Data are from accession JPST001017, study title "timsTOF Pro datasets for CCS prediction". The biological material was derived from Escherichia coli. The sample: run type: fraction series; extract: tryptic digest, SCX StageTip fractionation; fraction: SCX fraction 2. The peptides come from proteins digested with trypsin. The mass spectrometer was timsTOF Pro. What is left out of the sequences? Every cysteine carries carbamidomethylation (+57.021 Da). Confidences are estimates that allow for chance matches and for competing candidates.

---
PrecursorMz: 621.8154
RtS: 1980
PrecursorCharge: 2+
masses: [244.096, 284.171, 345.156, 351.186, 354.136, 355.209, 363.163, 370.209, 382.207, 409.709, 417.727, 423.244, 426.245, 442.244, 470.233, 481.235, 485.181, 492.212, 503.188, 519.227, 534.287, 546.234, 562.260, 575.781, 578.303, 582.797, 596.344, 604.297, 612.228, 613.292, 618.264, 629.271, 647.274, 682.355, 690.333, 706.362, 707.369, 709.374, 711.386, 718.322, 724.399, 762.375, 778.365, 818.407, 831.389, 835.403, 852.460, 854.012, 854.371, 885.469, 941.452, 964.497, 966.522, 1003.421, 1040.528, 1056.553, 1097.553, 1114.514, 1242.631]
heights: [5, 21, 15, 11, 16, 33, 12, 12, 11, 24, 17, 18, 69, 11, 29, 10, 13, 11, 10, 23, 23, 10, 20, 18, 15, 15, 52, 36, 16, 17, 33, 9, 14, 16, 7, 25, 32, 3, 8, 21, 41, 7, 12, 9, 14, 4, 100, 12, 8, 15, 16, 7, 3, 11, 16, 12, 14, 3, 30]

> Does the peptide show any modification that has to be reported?
Modifications to report: none.

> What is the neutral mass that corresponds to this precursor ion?
The neutral mass is 1241.616 Da, from (m/z − 1.00728) × 2.

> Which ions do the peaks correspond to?
852.460 → y8
426.245 → y4
596.344 → y6
724.399 → y7
355.209 → y3
519.227 → b5
284.171 → y2
718.322 → b7
613.292 → prec-NH3(2+)
941.452 → b10-H2O
647.274 → b6
370.209 → int(QAVA)
1056.553 → y10
629.271 → b6-H2O
244.096 → b3

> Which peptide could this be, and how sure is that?
GEGFQQAVAAHK (0.99)

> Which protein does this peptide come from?
Ribose import binding protein RbsB (rbsB, P02925), residues 167 to 178.

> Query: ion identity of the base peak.
What appears at m/z 852.460 is y8, namely the last 8 residues (QQAVAAHK), charge 1+.

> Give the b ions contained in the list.
b3, b5, b6 and b7.

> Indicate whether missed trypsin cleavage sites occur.
Count: 0.